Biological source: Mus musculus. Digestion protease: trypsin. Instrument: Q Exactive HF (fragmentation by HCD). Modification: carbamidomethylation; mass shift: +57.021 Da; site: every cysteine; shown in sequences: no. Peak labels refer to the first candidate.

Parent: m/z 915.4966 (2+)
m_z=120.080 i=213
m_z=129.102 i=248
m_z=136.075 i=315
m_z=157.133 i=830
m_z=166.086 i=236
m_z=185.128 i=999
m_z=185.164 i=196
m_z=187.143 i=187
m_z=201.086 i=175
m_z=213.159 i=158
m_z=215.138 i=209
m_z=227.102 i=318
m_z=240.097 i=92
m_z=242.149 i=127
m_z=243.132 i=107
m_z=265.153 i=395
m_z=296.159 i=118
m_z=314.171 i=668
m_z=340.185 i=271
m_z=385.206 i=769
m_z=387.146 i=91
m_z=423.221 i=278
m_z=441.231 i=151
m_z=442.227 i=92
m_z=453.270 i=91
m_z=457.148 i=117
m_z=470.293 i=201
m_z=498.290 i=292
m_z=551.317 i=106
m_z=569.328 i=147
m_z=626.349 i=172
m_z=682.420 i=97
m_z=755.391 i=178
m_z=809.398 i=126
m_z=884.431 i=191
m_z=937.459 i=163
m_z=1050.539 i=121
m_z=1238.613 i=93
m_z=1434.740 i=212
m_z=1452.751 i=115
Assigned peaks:
imm(F) 120.08
a2+ 157.13
y1+ 166.09
b2+ 185.13
int IV-CO 185.16
int LT-CO 187.14
int EA 201.09
int IV 213.16
int LT 215.14
int PE 227.10
int LQ 242.15
int LE 243.13
y2+ 265.15
b3-H2O+ 296.16
b3+ 314.17
int PEL 340.19
b4+ 385.21
int QEE 387.15
int PELT 441.23
int EALQ 442.23
a5+ 470.29
b5+ 498.29
b6+ 626.35
b7+ 755.39
b8+ 884.43
b11+ 1238.61
b13-H2O+ 1434.74
b13+ 1452.75
Assignment: ALEALQEEKPELTIVF [very high]
Modified residues: none
Elemental formula: C84H136N18O27
Theoretical neutral mass: 1828.9822 Da
Cleavages seen: 11 of 15
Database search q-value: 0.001
Protein match: NACHT, LRR and PYD domains-containing protein 3 (Nlrp3, Q8R4B8)
Protein positions: 1014-1029
Organism: Mus musculus
Precursor neutral mass: 1828.979 Da
Cleavage: one end was not made by the enzyme
Order taken from the database: A1-L2, K9-E11, L12-T13